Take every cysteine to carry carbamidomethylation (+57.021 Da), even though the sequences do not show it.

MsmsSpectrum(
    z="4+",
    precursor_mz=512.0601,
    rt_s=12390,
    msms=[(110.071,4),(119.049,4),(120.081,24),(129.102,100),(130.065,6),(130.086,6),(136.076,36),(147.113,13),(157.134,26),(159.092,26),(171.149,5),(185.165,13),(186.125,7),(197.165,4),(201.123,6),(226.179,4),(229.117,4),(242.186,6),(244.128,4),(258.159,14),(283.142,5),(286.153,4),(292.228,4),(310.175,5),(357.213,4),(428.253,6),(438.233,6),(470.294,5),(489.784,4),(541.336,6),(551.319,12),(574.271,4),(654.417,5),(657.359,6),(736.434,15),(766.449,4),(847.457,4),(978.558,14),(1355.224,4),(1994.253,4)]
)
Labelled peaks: 129.102 y1-H2O; 130.086 y1-NH3; 136.076 immonium Y; 147.113 y1; 157.134 a2; 159.092 immonium W; 186.125 int GK; 201.123 int DL-CO; 229.117 int DL; 242.186 int LK; 244.128 int KD; 258.159 int WV-CO; 286.153 int WV; 310.175 y2; 357.213 int LKD; 428.253 b4; 438.233 y3; 470.294 int LKDL; 489.784 y8++; 541.336 b5; 551.319 y4; 654.417 b6; 736.434 y6; 847.457 y7-H2O; 978.558 y8
Putative peptide: ALKDLLKWVLEGKIQYK
How sure: firm
Elemental formula: C98H161N23O24; Theoretical neutral mass: 2044.2085 Da; Matched intensity: 78%; Bond coverage: 9 of 16; Source protein: Prostaglandin reductase 1 (PTGR1, Q14914); Residues: 283-299; Taxon: Homo sapiens; Stretches of unproven order: A1-D4, K7-V9, L10-E11, G12-K13

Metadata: The sample was sourced from Homo sapiens. Sample details: material: primary fibroblasts; treatment: interleukin 1-beta; extract: cytoplasmic fraction; method: Q Exactive, data-dependent, label-free. Enzyme used for proteolysis: trypsin. Fragmentation by HCD.